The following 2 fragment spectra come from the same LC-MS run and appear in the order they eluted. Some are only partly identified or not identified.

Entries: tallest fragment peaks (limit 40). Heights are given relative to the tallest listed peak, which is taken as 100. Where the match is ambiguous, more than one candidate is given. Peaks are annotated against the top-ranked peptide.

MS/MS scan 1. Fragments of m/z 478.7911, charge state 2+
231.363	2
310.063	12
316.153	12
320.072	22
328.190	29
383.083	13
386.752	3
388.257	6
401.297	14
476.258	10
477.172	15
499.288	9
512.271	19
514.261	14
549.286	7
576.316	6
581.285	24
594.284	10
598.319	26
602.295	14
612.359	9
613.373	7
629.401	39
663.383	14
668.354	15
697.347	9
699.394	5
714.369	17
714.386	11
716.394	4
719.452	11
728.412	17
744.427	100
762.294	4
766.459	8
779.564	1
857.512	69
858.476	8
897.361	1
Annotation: y3 388.257, y5 629.401, y6 744.427, y7 857.512, b3 328.190, y4-NH3 499.288
Interpretation: VLDLQQIK (75%)

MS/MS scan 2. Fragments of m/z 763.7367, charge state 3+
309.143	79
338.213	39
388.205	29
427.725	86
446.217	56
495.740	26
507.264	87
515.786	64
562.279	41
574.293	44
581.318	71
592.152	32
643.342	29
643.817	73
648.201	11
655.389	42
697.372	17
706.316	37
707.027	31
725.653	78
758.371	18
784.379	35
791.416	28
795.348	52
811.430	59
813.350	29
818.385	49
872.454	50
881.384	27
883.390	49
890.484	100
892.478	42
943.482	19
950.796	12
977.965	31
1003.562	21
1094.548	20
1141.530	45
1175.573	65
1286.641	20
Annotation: y7 791.416, y8 890.484, y9 1003.562, b13 1286.641
Interpretation: INALTAASEAAC[Carbamidomethyl]LIVSVDETIK (60%)

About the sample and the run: Digestion was done with trypsin. The instrument in this experiment was Q Exactive.